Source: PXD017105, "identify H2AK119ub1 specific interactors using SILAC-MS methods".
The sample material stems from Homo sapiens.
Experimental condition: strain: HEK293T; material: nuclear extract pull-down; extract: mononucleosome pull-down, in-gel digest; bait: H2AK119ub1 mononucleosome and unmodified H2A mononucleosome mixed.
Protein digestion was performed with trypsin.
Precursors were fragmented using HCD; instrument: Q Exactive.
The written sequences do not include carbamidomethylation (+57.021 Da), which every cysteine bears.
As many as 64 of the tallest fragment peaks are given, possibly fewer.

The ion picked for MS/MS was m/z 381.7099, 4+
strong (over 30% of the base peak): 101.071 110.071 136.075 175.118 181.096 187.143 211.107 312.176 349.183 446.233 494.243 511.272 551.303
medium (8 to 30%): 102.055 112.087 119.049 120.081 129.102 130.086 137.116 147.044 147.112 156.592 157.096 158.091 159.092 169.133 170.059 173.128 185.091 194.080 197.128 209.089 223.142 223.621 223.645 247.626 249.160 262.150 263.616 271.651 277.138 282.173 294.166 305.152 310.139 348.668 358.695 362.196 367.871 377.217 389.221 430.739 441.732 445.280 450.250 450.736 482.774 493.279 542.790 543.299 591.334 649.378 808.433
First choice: [Gln->pyro-Glu]-QPTLHRPSIQAHR 99%
Formula: C66H106N24O18
Calculated mass: 1522.8117 Da
Mass error: -0.8 ppm
Protein match: DNA-directed RNA polymerase I subunit RPA1 (POLR1A, O95602)
Protein positions: 553-565
Species: Homo sapiens
Fragment ions: 175.12 [y1+]; 312.18 [y2+]; 156.59 [y2++]; 511.27 [y4+]; 808.43 [y7+]; 482.77 [y8++]; 551.30 [y9++]; 367.87 [y9+++]; 209.09 [b2+]; 310.14 [b3+]; 358.70 [b6++]; 450.74 [b8++]; 158.09 [y1-NH3+]; 294.17 [y2-H2O+]; 494.24 [y4-NH3+]; 247.63 [y4-NH3++]; 542.79 [y9-NH3++]; 441.73 [b8-H2O++]; 181.10 [a2+]; 101.07 [imm(Q)]; 110.07 [imm(H)]; 112.09 [imm(R-NH3)]